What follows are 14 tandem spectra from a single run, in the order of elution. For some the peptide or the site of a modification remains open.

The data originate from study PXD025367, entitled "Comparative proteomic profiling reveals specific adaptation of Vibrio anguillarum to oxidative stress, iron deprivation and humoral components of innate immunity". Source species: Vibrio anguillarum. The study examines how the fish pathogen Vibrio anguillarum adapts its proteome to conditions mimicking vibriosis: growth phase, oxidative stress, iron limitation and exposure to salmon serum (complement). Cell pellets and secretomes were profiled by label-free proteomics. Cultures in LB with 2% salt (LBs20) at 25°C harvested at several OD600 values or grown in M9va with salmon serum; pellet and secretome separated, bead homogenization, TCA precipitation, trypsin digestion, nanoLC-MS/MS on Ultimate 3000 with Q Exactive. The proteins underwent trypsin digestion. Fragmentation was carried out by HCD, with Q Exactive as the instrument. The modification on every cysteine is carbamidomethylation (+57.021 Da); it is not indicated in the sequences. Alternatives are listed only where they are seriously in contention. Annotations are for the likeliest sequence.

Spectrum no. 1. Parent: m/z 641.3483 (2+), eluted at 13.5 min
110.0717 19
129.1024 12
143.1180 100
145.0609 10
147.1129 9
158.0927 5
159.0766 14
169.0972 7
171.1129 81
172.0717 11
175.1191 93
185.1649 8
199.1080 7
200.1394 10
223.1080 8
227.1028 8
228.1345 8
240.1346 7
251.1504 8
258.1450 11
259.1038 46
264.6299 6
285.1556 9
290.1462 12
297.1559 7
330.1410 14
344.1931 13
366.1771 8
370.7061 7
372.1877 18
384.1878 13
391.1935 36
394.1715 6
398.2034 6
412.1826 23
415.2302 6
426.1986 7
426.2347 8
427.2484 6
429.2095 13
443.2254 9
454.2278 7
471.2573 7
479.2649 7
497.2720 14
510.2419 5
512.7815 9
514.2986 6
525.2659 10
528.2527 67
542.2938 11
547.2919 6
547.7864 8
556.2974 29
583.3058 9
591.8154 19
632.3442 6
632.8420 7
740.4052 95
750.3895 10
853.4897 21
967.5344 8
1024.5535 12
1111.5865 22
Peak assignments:
immonium H: 110.07
a2: 143.12
SG internal: 145.06
y1-NH3: 158.09
AS internal: 159.08
b2: 171.11
GN internal: 172.07
y1: 175.12
NI-CO internal: 200.14
NI internal: 228.13
b3-H2O: 240.13
LH internal: 251.15
b3: 258.15
SGN internal: 259.10
GNI internal: 285.16
y2: 290.15
b4-H2O: 297.16
ASGN internal: 330.14
y6^2+: 370.71
SGNI internal: 372.19
y3: 391.19
b5-NH3: 412.18
y7^2+: 427.25
b5: 429.21
y4-H2O: 510.24
y9^2+: 512.78
a6: 514.30
b6-NH3: 525.27
y4: 528.25
b6: 542.29
y10-H2O^2+: 547.29
y10-NH3^2+: 547.79
y10^2+: 556.30
y11-NH3^2+: 583.31
y11^2+: 591.82
parent-H2O^2+: 632.34
parent-NH3^2+: 632.84
y6: 740.41
y7: 853.49
y8: 967.53
y9: 1024.55
y10: 1111.59
Sequence: VASGNIVLHTDR, 99%
Formula: C54H92N18O18
Calculated mass: 1280.6837 Da
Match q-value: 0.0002

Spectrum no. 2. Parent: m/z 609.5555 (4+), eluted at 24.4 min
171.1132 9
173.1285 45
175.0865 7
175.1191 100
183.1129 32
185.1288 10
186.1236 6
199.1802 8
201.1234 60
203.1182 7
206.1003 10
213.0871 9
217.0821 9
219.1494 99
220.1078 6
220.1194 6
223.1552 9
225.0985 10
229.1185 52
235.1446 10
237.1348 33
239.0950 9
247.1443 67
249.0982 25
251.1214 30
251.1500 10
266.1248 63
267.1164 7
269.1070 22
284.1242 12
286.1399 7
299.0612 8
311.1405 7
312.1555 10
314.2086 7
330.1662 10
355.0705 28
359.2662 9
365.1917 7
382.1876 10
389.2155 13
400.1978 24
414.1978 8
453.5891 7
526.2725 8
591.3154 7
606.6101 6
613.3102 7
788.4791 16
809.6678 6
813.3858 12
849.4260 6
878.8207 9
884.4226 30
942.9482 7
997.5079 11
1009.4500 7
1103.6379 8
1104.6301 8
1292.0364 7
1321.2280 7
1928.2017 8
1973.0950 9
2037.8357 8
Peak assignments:
y1: 175.12
a2: 219.15
b2: 247.14
PDA internal: 284.12
VHQ internal: 365.19
y3: 389.22
YVH internal: 400.20
y4: 526.27
y5: 613.31
y7: 813.39
y8: 884.42
y9: 997.51
Sequence: VFYVHQPDAIMHLAAESHVDR, 90%
Formula: C109H163N31O31S
Calculated mass: 2434.1852 Da
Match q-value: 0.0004

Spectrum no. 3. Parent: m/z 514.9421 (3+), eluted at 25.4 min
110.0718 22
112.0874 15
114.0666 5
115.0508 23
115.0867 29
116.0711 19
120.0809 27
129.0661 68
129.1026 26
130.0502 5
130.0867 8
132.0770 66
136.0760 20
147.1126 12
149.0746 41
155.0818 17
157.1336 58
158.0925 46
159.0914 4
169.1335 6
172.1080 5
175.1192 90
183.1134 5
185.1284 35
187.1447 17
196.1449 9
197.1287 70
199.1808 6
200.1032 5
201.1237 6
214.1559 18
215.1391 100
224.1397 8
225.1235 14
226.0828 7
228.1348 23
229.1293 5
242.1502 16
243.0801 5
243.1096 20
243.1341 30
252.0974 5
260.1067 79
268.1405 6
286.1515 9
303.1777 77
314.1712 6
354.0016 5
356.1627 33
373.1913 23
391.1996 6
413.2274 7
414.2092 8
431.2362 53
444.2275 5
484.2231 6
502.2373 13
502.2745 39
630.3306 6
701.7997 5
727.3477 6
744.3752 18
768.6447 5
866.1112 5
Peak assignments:
immonium R-NH3: 112.09
y1-NH3: 158.09
y1: 175.12
a2: 215.14
b2-H2O: 225.12
y2-NH3: 229.13
b2: 243.13
y3-NH3: 286.15
y3: 303.18
b3-H2O: 356.16
IMQ internal: 373.19
y4-H2O: 413.23
y4-NH3: 414.21
y4: 431.24
MQIA internal: 444.23
b4-H2O: 484.22
b4: 502.24
y5: 502.27
y6: 630.33
y7-NH3: 727.35
y7: 744.38
Sequence: EIMQIALNQAQGAR, 99%
Formula: C64H111N21O21S
Calculated mass: 1541.7984 Da
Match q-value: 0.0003

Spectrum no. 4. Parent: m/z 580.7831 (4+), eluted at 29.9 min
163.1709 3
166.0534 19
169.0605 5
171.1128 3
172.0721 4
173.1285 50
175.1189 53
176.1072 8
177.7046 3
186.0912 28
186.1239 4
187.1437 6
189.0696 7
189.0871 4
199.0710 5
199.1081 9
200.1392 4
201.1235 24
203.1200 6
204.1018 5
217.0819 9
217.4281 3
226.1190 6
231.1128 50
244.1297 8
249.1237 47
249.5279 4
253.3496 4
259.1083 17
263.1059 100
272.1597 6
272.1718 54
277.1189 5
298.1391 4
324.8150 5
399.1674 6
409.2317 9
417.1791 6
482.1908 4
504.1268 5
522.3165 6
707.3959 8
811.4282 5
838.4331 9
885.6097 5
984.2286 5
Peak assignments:
y1: 175.12
a2: 249.12
b2-H2O: 259.11
TGI internal: 272.16
y2: 272.17
b2: 277.12
y3: 409.23
b4-H2O: 417.18
y4: 522.32
y6: 707.40
y7: 838.43
Sequence: EFTGIDKDNFDTVMGQIHPR, 90%
Formula: C101H154N28O33S
Calculated mass: 2319.0954 Da
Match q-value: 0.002

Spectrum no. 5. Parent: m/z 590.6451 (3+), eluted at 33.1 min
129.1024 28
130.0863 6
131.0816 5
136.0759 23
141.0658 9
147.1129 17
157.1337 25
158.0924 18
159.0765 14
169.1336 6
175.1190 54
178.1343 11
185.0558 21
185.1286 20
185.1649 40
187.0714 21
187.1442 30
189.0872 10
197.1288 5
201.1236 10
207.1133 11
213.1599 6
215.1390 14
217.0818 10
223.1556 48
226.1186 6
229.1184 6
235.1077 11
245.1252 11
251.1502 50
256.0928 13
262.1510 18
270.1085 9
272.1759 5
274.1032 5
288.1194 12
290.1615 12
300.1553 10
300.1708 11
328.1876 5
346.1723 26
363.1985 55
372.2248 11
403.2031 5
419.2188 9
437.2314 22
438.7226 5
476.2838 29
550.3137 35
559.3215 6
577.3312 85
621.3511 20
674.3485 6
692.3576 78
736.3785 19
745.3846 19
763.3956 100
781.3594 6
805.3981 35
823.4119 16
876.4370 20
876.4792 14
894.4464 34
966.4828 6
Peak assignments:
SA-CO internal: 131.08
SA-H2O internal: 141.07
LA-CO internal: 157.13
y1-NH3: 158.09
SA internal: 159.08
y1: 175.12
LA internal: 185.13
AD internal: 187.07
TI-CO internal: 187.14
TS internal: 189.09
TI-H2O internal: 197.13
TI internal: 215.14
DT internal: 217.08
a2: 223.16
y2-NH3: 245.13
b2: 251.15
ADS-H2O internal: 256.09
y2: 262.15
ADT-H2O internal: 270.11
IW-CO internal: 272.18
ADS internal: 274.10
ADT internal: 288.12
LAD internal: 300.16
IW internal: 300.17
y3-NH3: 346.17
y3: 363.20
b7-H2O^2+: 403.20
b3-H2O: 419.22
b3: 437.23
b8-H2O^2+: 438.72
y4: 476.28
b4: 550.31
y5-H2O: 559.32
y5: 577.33
b5: 621.35
y6-H2O: 674.35
y6: 692.36
b6: 736.38
y7-H2O: 745.38
y7: 763.40
b7-H2O: 805.40
b7: 823.41
b8-H2O: 876.44
y8: 876.48
b8: 894.45
Sequence: HIWLADSAIADTITSR, 99%
Formula: C78H124N22O25
Calculated mass: 1768.9108 Da
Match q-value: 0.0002

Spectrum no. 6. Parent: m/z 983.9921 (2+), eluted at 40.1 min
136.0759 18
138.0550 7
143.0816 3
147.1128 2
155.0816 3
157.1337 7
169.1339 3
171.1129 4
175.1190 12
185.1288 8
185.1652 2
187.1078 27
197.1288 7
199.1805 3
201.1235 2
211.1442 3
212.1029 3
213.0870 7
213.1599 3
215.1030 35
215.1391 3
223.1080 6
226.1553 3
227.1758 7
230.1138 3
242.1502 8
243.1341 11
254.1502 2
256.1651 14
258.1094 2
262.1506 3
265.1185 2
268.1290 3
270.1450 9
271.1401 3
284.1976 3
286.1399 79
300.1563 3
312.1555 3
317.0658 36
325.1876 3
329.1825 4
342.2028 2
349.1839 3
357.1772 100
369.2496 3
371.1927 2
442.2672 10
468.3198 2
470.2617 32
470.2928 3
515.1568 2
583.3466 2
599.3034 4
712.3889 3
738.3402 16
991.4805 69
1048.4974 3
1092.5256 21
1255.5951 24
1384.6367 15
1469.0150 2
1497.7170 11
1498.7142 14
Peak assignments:
immonium Y: 136.08
AA internal: 143.08
PG internal: 155.08
AI-CO internal: 157.13
VA internal: 171.11
y1: 175.12
AI internal: 185.13
a2: 187.11
IL-CO internal: 199.18
b2: 215.10
LE-CO internal: 215.14
IL internal: 227.18
VAA internal: 242.15
LE internal: 243.13
PGV internal: 254.15
AAI internal: 256.17
y2: 262.15
YT internal: 265.12
b3-H2O: 268.13
b3: 286.14
a4: 329.18
y3: 349.18
b4: 357.18
AAIL internal: 369.25
a5: 442.27
b5: 470.26
b6: 583.35
b7: 712.39
y7: 738.34
y10: 991.48
y11: 1092.53
y12: 1255.60
y13: 1384.64
y14: 1497.72
y14 iso1: 1498.71
Sequence: DVAAILEYTPGVSTNSSSR, 99%
Formula: C83H135N23O32
Calculated mass: 1965.9643 Da
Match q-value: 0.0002

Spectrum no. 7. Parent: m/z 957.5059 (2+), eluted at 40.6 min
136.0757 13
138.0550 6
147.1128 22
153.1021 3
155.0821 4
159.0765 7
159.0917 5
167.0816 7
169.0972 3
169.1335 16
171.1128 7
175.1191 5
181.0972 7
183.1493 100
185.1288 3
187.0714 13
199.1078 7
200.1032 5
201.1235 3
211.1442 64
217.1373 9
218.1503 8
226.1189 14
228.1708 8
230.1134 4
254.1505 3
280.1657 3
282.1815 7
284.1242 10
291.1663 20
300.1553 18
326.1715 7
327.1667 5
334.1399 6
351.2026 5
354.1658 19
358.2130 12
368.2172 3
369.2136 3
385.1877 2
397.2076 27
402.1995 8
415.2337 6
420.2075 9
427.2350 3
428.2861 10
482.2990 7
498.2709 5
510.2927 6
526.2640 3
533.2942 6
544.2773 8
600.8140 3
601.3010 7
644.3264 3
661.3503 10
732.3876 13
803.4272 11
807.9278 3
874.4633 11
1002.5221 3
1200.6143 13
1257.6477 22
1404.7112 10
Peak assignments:
y1: 147.11
a2: 159.08
b2: 187.07
y3: 291.17
b3: 300.16
DLP internal: 326.17
PTQ internal: 327.17
PIF internal: 358.21
a4: 369.21
b4: 397.21
y4-H2O: 402.20
PIFG internal: 415.23
y4: 420.21
a5: 482.30
b5: 510.29
y5: 533.29
y12^2+: 600.81
y6-NH3: 644.33
y6: 661.35
y7: 732.39
y8: 803.43
y16^2+: 807.93
y9: 874.46
y10: 1002.52
y12: 1200.61
y13: 1257.65
y14: 1404.71
Sequence: ADLPIFGPTQAAAQLEGSK, 99%
Formula: C85H136N22O28
Calculated mass: 1912.9894 Da
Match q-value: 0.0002

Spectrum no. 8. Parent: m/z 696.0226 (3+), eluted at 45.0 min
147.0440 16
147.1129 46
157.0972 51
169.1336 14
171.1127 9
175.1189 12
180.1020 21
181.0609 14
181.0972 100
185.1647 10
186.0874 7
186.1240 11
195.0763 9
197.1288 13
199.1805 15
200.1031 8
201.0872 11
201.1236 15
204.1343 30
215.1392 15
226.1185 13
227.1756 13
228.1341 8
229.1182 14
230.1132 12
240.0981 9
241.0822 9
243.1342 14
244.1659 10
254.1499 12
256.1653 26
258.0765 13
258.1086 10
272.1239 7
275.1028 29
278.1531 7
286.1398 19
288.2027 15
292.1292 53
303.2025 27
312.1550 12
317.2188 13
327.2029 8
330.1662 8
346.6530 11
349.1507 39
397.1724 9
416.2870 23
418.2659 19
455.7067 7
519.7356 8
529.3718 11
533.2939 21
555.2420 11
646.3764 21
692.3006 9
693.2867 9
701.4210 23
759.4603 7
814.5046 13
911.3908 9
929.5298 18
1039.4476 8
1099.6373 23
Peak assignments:
y1: 147.11
y2-H2O: 186.12
y4-NH3^2+: 201.12
y2: 204.13
a2: 230.11
b2-H2O: 240.10
b2-NH3: 241.08
b2: 258.11
AAE internal: 272.12
ELS-H2O internal: 312.16
y3: 317.22
ELS internal: 330.17
b6-H2O^2+: 346.65
y4: 418.27
b8-H2O^2+: 455.71
b9-H2O^2+: 519.74
y5: 533.29
b5-H2O: 555.24
y6: 646.38
b6-H2O: 692.30
b6-NH3: 693.29
y7: 759.46
b8-NH3: 911.39
b9-NH3: 1039.45
Sequence: QELSDHFAQAAEILDTLGK, 90%
Formula: C91H144N24O32
Calculated mass: 2085.0378 Da
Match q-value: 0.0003
Further peaks fit a co-eluting peptide: YQGLDIGDIIGVK/2 at m/z 695.88, with b2 292.13, y3 303.20, b3 349.15, y4 416.29, y5 529.37, y7 701.42, y8 814.50, y9 929.53, y11 1099.64

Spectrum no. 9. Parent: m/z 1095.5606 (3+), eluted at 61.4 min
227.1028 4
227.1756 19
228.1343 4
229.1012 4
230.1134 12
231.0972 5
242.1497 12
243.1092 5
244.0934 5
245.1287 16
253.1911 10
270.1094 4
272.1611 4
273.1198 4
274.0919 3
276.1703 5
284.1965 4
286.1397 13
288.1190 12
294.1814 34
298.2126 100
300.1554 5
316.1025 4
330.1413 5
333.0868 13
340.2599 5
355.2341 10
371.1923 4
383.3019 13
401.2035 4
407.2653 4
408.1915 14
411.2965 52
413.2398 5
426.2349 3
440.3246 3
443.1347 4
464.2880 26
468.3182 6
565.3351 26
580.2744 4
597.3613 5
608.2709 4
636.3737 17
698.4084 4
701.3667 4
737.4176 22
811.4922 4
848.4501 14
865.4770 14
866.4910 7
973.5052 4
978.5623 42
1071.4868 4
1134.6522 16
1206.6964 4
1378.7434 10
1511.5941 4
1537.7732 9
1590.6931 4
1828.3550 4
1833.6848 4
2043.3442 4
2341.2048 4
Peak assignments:
IL internal: 227.18
AGV internal: 228.13
QT internal: 230.11
ET internal: 231.10
IQ internal: 242.15
GGQ internal: 243.11
GDA internal: 244.09
PF internal: 245.13
GET-H2O internal: 270.11
TGL internal: 272.16
y2-H2O: 276.17
ILG internal: 284.20
GET internal: 288.12
y2: 294.18
b3: 298.21
LGE internal: 300.16
SGGQ internal: 330.14
CGD internal: 333.09
ILI internal: 340.26
a4: 383.30
LGET internal: 401.20
y3: 407.27
PFY internal: 408.19
b4: 411.30
ILGE internal: 413.24
y4: 464.29
y5: 565.34
PFYAE internal: 608.27
y6: 636.37
y7: 737.42
b8: 811.49
y8-NH3: 848.45
y8: 865.48
y9: 978.56
y11: 1134.65
y15: 1537.77
Sequence: AILILGETPFYAESGGQCGDAGVIQTATGLFK, 90%
Formula: C147H230N36O47S
Calculated mass: 3283.6435 Da
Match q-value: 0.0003

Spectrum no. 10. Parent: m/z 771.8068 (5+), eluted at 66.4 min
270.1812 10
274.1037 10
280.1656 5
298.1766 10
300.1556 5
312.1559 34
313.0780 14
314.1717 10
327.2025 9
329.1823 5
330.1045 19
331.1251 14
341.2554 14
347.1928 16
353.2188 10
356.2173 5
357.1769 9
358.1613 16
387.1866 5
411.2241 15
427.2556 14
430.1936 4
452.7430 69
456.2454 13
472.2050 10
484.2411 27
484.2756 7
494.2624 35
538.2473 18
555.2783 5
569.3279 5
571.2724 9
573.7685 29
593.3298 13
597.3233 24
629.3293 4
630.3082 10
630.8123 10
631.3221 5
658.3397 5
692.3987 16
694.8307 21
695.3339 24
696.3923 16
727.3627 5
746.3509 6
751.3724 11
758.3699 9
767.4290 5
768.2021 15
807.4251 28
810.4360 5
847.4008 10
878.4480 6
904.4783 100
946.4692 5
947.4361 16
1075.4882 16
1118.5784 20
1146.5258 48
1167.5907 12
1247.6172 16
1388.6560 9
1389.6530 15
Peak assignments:
SDA internal: 274.10
PLS-H2O internal: 280.17
PLS internal: 298.18
GEI internal: 300.16
DVP internal: 312.16
AIE internal: 314.17
IVN internal: 327.20
y3-H2O: 329.18
SDAG internal: 331.13
b3: 341.26
y3: 347.19
IEI internal: 356.22
NIE internal: 357.18
IED internal: 358.16
LSGE internal: 387.19
VPDV internal: 411.22
AIEI internal: 427.26
y8^2+: 452.74
EIVN internal: 456.25
NIED internal: 472.21
PLSGE internal: 484.24
y4: 494.26
b11^2+: 538.25
b12^2+: 573.77
y5: 593.33
PLSGEI internal: 597.32
PDVVFA internal: 629.33
b13^2+: 630.31
b13^2+ iso1: 630.81
b6: 658.34
y6: 692.40
b14^2+: 694.83
b14^2+ iso1: 695.33
b7-H2O: 727.36
b15^2+: 751.37
parent-H2O^5+: 768.20
y7: 807.43
y8: 904.48
b9: 947.44
b11: 1075.49
y10: 1118.58
b12: 1146.53
y11: 1247.62
b14: 1388.66
b14 iso1: 1389.65
Sequence: KLVSDDSSDAGAIEIIAPLSGEIVNIEDVPDVVFAEK, 90%
Formula: C170H276N40O61
Calculated mass: 3853.9725 Da
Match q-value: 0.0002

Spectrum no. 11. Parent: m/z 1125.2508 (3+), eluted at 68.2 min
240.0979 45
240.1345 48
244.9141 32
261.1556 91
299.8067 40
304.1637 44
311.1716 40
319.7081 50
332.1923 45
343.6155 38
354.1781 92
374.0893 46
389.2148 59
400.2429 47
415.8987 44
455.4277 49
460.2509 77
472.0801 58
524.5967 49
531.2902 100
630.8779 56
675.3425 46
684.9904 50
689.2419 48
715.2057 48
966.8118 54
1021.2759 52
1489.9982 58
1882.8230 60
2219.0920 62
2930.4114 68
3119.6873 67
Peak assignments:
PAA internal: 240.13
y2: 261.16
b3: 304.16
PAAA internal: 311.17
y3: 332.19
y4: 389.21
y5: 460.25
y6: 531.29
b8: 675.34
y22: 2219.09
Sequence: FGVSAAAAVVAGGPAAAAVEEQTEFDVILTAAGANK, 60%

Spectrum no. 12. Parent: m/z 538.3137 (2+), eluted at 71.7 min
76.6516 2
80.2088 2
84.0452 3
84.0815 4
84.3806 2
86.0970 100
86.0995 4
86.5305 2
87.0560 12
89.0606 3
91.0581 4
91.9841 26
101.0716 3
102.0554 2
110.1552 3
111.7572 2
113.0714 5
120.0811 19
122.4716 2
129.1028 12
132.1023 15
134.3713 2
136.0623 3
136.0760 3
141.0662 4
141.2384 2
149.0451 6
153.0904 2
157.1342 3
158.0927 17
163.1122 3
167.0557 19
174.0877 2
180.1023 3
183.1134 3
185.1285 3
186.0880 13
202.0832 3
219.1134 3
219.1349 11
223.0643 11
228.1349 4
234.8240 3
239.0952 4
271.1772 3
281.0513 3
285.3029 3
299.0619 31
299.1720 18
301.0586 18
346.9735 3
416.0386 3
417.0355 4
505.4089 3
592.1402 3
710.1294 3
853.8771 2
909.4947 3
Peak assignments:
immonium L/I: 86.10
a1: 87.06
immonium F: 120.08
y1: 132.10
AL-CO internal: 157.13
a2: 158.09
NS-CO internal: 174.09
AL internal: 185.13
b2: 186.09
NS internal: 202.08
AF internal: 219.11
y2: 219.13
LN internal: 228.13
a3: 271.18
b3: 299.17
Sequence: NALIAFLNSL, 90%
Formula: C50H82N12O14
Calculated mass: 1074.6073 Da
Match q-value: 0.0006

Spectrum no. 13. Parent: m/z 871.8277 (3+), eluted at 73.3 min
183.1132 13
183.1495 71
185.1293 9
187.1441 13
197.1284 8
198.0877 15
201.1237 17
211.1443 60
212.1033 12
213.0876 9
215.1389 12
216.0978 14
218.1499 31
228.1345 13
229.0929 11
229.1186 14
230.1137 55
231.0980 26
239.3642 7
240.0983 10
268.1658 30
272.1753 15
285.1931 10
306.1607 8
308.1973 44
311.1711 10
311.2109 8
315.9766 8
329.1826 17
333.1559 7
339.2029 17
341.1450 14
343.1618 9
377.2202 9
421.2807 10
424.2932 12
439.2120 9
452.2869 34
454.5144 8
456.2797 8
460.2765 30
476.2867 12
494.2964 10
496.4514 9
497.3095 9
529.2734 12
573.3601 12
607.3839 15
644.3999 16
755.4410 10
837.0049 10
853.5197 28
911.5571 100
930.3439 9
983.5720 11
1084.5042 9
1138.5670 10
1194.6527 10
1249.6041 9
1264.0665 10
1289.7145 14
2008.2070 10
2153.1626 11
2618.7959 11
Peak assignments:
a2: 183.15
LA internal: 185.13
TL-CO internal: 187.14
TL-H2O internal: 197.13
NT-H2O internal: 198.09
y2-NH3: 201.12
b2: 211.14
QT-H2O internal: 212.10
TL internal: 215.14
NT internal: 216.10
y2: 218.15
LN internal: 228.13
VE internal: 229.12
QT internal: 230.11
PGL internal: 268.17
b3: 308.20
y3-H2O: 329.18
PGLA internal: 339.20
b4: 421.28
PGLAL internal: 452.29
y9^2+: 456.28
y4: 460.28
PPLSV internal: 494.30
y5: 573.36
b6: 607.38
y6: 644.40
b8: 853.52
y9: 911.56
y12: 1289.71
Sequence: LPPLSVFVEQTLNTYPGLALLEAK, 90%
Formula: C123H197N27O35
Calculated mass: 2612.4465 Da
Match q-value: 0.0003

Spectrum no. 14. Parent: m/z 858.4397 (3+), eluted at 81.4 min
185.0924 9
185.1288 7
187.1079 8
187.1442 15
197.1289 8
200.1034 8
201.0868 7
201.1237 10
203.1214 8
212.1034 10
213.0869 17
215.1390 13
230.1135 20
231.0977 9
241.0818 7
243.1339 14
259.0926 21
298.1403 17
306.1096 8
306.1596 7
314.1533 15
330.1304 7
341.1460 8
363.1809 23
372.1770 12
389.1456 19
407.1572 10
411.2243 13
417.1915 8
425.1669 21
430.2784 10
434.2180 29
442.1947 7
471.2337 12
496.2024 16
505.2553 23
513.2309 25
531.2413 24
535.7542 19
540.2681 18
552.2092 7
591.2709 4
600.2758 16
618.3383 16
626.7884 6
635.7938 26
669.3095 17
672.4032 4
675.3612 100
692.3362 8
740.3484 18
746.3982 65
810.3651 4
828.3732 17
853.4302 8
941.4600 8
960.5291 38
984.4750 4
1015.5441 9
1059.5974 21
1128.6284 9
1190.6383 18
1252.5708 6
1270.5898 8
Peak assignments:
AL internal: 185.13
TI-CO internal: 187.14
TI-H2O internal: 197.13
AAG internal: 200.10
AE internal: 201.09
VT internal: 201.12
b2-H2O: 212.10
b2-NH3: 213.09
TI internal: 215.14
b2: 230.11
TE internal: 231.10
EE-H2O internal: 241.08
EL internal: 243.13
EE internal: 259.09
PAE internal: 298.14
y2: 306.16
EEA internal: 330.13
b3-H2O: 341.15
y3: 363.18
ELE internal: 372.18
PAEL internal: 411.22
y4-NH3: 417.19
y4: 434.22
b4-H2O: 442.19
y5: 505.26
b5-H2O: 513.23
b5: 531.24
PAELE internal: 540.27
y6: 618.34
PAELEE internal: 669.31
y7: 675.36
y8: 746.40
b8-H2O: 810.37
b8: 828.37
b9: 941.46
y10: 960.53
y11: 1059.60
y12: 1190.64
b12-H2O: 1252.57
b12: 1270.59
Sequence: QTETAPAELEEALMVTIAGIAAGMR, 98%
Formula: C109H185N29O38S2
Calculated mass: 2572.2877 Da
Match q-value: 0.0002